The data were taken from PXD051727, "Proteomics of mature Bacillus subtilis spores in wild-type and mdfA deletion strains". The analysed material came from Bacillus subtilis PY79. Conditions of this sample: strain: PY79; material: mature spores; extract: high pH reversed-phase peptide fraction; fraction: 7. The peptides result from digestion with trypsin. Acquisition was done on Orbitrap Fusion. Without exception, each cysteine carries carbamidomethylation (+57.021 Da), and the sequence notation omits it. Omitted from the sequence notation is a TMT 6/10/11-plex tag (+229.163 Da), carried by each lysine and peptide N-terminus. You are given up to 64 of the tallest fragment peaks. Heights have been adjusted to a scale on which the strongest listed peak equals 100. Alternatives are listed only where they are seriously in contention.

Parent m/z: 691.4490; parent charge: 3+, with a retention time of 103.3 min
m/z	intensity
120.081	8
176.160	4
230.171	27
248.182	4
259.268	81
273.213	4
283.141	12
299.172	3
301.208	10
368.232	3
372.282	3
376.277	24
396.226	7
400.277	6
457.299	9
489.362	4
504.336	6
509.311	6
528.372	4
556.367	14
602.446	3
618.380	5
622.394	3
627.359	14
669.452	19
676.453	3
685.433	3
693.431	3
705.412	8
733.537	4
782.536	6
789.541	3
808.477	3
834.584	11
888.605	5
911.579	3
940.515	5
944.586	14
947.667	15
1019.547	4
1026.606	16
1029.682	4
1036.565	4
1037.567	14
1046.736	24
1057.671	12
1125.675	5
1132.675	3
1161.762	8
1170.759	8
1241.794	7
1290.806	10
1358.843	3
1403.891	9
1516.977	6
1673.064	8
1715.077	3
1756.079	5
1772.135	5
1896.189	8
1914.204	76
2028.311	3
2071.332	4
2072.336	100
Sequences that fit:
  AVGVLIEDVLTKK, 99%
Calculated mass: 2071.3225 Da
Mass error: +1.3 ppm
Share of listed intensity explained: 49%
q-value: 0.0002
Source protein: Aerobic glycerol-3-phosphate dehydrogenase (glpD, P18158)
Protein positions: 207-219
Order not fixed by the main ion series: none
Ion assignments: 2072.336 parent | 230.171 whole tag | 1046.736 y5 | 376.277 y1 | 669.452 b5 | 1026.606 b8 | 947.667 y4 | 556.367 b4 | 834.584 y3 | 1290.806 y7 | 301.208 b1 | 1403.891 y8 | 457.299 b3 | 1673.064 y11 | 1161.762 y6 | 782.536 b6 | 1516.977 y9 | 400.277 b2 | 1772.135 y12 | 1125.675 b9 | 733.537 y2 | 528.372 a4 | 273.213 a1 | 911.579 b7 | 372.282 a2